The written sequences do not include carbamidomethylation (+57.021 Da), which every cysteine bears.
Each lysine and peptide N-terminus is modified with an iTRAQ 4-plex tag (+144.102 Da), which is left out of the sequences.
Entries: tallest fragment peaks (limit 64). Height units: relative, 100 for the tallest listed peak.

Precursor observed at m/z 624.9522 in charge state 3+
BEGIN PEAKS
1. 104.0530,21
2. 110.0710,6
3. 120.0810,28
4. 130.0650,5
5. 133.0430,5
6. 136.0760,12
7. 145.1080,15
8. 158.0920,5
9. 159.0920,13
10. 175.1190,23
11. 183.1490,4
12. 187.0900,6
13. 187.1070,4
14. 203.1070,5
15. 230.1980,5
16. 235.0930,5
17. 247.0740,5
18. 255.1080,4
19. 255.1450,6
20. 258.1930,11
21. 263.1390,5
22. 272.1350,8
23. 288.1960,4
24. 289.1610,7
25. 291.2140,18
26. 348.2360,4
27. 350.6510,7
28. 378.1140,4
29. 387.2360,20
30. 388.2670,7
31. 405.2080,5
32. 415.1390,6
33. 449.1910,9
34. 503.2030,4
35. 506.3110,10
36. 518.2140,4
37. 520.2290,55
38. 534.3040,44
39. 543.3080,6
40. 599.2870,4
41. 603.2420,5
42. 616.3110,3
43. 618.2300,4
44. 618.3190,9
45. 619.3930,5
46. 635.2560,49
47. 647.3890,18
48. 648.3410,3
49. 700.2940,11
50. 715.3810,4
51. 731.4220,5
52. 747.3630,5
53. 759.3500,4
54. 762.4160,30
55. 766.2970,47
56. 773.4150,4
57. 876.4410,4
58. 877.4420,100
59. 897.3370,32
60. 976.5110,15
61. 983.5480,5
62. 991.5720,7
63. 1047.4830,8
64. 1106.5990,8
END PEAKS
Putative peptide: IEFLDDVMMDACNR 99%
Modified residues: only the fixed ones | Elemental formula: C75[13C]3H125N20[15N]O26S3 | Calculated monoisotopic mass: 1871.8338 Da | Precursor mass error: +0.5 ppm | Protein: Probable D-lactate dehydrogenase, mitochondrial (Ldhd, Q7TNG8) | Protein positions: 276-289 | Organism: Mus musculus | Measured neutral mass: 1871.835 Da
Explained peaks:
BEGIN PEAKS
1. 104.0530,21 immonium M
2. 110.0710,6 none
3. 120.0810,28 immonium F
4. 130.0650,5 none
5. 133.0430,5 immonium C(cam)
6. 136.0760,12 none
7. 145.1080,15 intact tag
8. 158.0920,5 y1-NH3
9. 159.0920,13 none
10. 175.1190,23 y1
11. 183.1490,4 none
12. 187.0900,6 none
13. 187.1070,4 none
14. 203.1070,5 none
15. 230.1980,5 a1
16. 235.0930,5 none
17. 247.0740,5 int. MD
18. 255.1080,4 none
19. 255.1450,6 none
20. 258.1930,11 b1
21. 263.1390,5 none
22. 272.1350,8 y2-NH3
23. 288.1960,4 none
24. 289.1610,7 y2
25. 291.2140,18 none
26. 348.2360,4 none
27. 350.6510,7 none
28. 378.1140,4 int. MMD
29. 387.2360,20 b2
30. 388.2670,7 none
31. 405.2080,5 none
32. 415.1390,6 none
33. 449.1910,9 y3
34. 503.2030,4 y4-NH3
35. 506.3110,10 a3
36. 518.2140,4 none
37. 520.2290,55 y4
38. 534.3040,44 b3
39. 543.3080,6 none
40. 599.2870,4 none
41. 603.2420,5 none
42. 616.3110,3 none
43. 618.2300,4 y5-NH3
44. 618.3190,9 none
45. 619.3930,5 a4
46. 635.2560,49 y5
47. 647.3890,18 b4
48. 648.3410,3 none
49. 700.2940,11 none
50. 715.3810,4 none
51. 731.4220,5 none
52. 747.3630,5 none
53. 759.3500,4 none
54. 762.4160,30 b5
55. 766.2970,47 y6
56. 773.4150,4 none
57. 876.4410,4 none
58. 877.4420,100 b6
59. 897.3370,32 y7
60. 976.5110,15 b7
61. 983.5480,5 none
62. 991.5720,7 none
63. 1047.4830,8 none
64. 1106.5990,8 none
END PEAKS

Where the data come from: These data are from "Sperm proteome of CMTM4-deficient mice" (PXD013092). Taxonomy: Mus musculus. The sample: material: sperm; itraq mix: Cmtm4 knockout and wild type. Digestion was done with trypsin. What were the spectra measured on? Q Exactive.